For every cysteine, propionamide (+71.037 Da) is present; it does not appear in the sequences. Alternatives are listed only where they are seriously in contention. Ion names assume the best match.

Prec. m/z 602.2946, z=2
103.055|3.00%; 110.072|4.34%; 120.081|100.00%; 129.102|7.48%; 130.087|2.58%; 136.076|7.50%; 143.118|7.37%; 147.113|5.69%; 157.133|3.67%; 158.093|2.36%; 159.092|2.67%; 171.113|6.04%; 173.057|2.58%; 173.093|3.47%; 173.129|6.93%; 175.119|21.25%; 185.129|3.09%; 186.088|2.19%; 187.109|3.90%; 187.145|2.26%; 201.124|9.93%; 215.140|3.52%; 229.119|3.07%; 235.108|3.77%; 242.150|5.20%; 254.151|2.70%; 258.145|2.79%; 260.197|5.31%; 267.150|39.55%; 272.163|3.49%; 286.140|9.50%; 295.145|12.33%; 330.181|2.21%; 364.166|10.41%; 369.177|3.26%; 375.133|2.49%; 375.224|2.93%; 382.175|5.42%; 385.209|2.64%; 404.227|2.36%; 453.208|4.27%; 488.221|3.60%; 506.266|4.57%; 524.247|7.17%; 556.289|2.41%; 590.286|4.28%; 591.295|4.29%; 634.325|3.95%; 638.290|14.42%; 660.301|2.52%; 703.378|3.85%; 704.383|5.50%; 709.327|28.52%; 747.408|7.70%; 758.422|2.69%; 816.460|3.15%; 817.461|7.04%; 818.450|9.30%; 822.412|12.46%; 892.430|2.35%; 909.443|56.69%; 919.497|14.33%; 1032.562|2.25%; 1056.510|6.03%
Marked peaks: y(1) +R (175.119), y(3) +YD (453.208), y(4) +A (524.247), y(5) +N (638.290), y(6) +A (709.327), y(7) +L (822.412), y(8) +S (909.443), y(9) +F (1056.510), b(2) +FF (295.145), b(3) +S (382.175), y(1)-NH3 (158.093), b(3)-H2O (364.166), a(2) (267.150), int(LA-CO) (157.133), int(SL-CO) (173.129), int(LA) (185.129), int(AN) (186.088), int(SL) (201.124), int(FS) (235.108), immonium F (120.081), immonium Y (136.076)
Top hit: FFSLANAYDR 99%
Modifications: none
Formula: C56H78N14O16
Theoretical neutral mass: 1202.5720 Da
Precursor error: +2.2 ppm
Share of listed intensity explained: 66%
Measured neutral mass: 1202.575 Da
Stretches of unproven order: Y8-D9
Probable second peptide in the scan: DGITALQMDIK, charge 2, m/z 602.82; its peaks: y(1) (147.113), b(2) (173.057), y(2) (260.197), b(3) (286.140), y(3) (375.224), y(4) (506.266), y(5) (634.325), y(6) (747.408), y(7) (818.450), y(8) (919.497)

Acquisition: The enzyme used for digestion was trypsin. The instrument used was Q Exactive.